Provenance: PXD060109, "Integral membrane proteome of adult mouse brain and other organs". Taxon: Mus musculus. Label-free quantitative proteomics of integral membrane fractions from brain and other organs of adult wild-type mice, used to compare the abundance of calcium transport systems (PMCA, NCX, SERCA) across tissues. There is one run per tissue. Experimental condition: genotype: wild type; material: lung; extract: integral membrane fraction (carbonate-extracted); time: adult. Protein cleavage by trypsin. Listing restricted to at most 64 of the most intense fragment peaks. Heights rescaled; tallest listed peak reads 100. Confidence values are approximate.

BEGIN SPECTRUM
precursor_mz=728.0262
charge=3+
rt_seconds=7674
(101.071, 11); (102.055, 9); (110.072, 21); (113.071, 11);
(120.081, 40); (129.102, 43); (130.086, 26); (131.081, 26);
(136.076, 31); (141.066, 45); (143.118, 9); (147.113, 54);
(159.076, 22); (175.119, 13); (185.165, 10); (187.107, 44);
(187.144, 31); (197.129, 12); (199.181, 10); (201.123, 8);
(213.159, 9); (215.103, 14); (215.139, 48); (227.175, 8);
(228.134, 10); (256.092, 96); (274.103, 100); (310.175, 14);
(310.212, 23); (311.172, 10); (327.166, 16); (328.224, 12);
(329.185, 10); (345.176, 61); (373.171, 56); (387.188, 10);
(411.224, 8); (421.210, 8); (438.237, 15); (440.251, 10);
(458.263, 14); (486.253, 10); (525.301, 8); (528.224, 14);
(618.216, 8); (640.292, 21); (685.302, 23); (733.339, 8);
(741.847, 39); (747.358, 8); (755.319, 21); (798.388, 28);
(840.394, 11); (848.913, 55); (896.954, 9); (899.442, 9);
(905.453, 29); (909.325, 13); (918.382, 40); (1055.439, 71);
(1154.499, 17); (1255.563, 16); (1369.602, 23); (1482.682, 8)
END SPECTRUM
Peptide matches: no peptide assigned